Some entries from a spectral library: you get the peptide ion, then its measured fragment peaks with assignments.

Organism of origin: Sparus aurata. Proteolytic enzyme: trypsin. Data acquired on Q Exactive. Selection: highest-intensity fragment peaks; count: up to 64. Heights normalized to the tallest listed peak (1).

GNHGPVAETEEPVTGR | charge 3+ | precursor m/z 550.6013
120.081 : 0.050
127.086 : 0.056
129.102 : 0.173
136.075 : 0.170
142.086 : 0.069
147.113 : 0.074
158.092 : 0.050 y1-NH3
169.097 : 0.067
169.133 : 0.120
175.119 : 0.200 y1
187.107 : 0.881
195.087 : 0.058
201.087 : 0.070
203.102 : 0.068
209.139 : 0.130
213.087 : 0.090
215.103 : 0.205
217.082 : 0.056
225.043 : 0.056
231.097 : 0.105
232.140 : 0.057 y2
237.134 : 0.071
239.095 : 0.201
245.076 : 0.100
261.156 : 0.070
265.158 : 0.200 y5++
295.103 : 0.049
299.061 : 0.046
308.171 : 0.048
316.161 : 0.050 y3-NH3
322.639 : 0.051
330.129 : 0.060
333.167 : 0.050
333.187 : 0.168 y3
351.176 : 0.064
366.151 : 0.085 b4
408.190 : 0.105
432.255 : 0.135 y4
457.251 : 0.097
529.309 : 1.000 y5
530.268 : 0.072
541.282 : 0.049
562.272 : 0.125 b6
571.253 : 0.128
578.294 : 0.047
633.310 : 0.108 b7
640.339 : 0.062 y6-H2O
642.291 : 0.149
650.361 : 0.047
651.364 : 0.059
658.351 : 0.211 y6
747.412 : 0.210
748.416 : 0.447
762.350 : 0.104 b8
771.332 : 0.073
787.393 : 0.115 y7
822.361 : 0.231
845.390 : 0.091 b9-H2O
863.435 : 0.200
886.360 : 0.358
888.437 : 0.094 y8
935.433 : 0.056
962.506 : 0.071
992.441 : 0.068 b10
Conf.: 99%

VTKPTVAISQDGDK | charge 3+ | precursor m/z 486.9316
101.071 : 0.131 immonium Q
110.071 : 0.204
112.087 : 0.078
120.081 : 0.295
122.071 : 0.081
129.102 : 0.715 y1-H2O
130.086 : 0.257 y1-NH3
133.043 : 0.098
136.076 : 0.210
142.122 : 0.079
147.113 : 0.375 y1
157.133 : 0.198
159.113 : 0.098
166.050 : 0.086
169.133 : 0.080
171.113 : 0.084
173.128 : 0.207 a2
175.119 : 0.316
181.097 : 0.086
183.076 : 0.240
185.128 : 0.110
187.144 : 0.205
199.107 : 0.077
200.103 : 0.260
201.123 : 0.190 b2
207.113 : 0.593
215.139 : 0.139
216.097 : 0.108
230.150 : 0.108
235.108 : 0.100
235.144 : 0.132
258.144 : 0.078
263.150 : 0.083
280.166 : 0.075 int PTV-H2O
298.176 : 0.097 int PTV
319.161 : 0.271 y3
369.213 : 0.156 int PTVA
371.203 : 0.258
386.714 : 0.087
434.189 : 0.246 y4
497.309 : 0.089
527.320 : 0.103 b5
545.219 : 0.092 y5-NH3
572.316 : 0.086
586.316 : 0.099
601.328 : 0.080
604.320 : 0.268
613.366 : 0.400
623.286 : 0.084
626.387 : 0.076 b6
649.279 : 1.000 y6
662.368 : 0.090
680.311 : 0.075
697.423 : 0.277 b7
710.336 : 0.088
737.330 : 0.574
757.420 : 0.271
762.359 : 0.181 y7
772.425 : 0.125
773.395 : 0.434
790.424 : 0.088
833.398 : 0.176 y8
858.460 : 0.101
861.398 : 0.095
Conf.: 99%

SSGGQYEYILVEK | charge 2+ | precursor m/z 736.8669
110.668 : 0.147
112.144 : 0.157
113.027 : 0.188
114.284 : 0.153
115.051 : 0.310 int GG
125.799 : 0.139
129.066 : 0.330
129.102 : 0.323 y1-H2O
130.086 : 0.151 y1-NH3
132.077 : 0.281
136.076 : 0.294 immonium Y
144.275 : 0.165
144.407 : 0.278
147.076 : 0.544 a2
147.113 : 0.478 y1
152.869 : 0.144
157.061 : 0.274 b2-H2O
175.071 : 0.269 b2
186.087 : 0.336 int GQ
199.035 : 0.162
207.981 : 0.151
214.082 : 0.510 b3-H2O
243.109 : 0.362 int GGQ
258.145 : 0.748 y2-H2O
276.155 : 0.527 y2
289.115 : 0.242 b4
293.113 : 0.283 int YE
306.140 : 0.264
370.254 : 0.222
375.224 : 0.869 y3
382.135 : 0.205
390.237 : 0.181 int YIL
427.187 : 0.164
442.245 : 0.205
456.177 : 0.267 int YEY
460.797 : 0.168
488.308 : 1.000 y4
516.933 : 0.179
552.562 : 0.183
601.389 : 0.566 y5
764.455 : 0.760 y6
786.247 : 0.215
893.494 : 0.713 y7
974.316 : 0.198
1056.556 : 0.786 y8
Conf.: 99%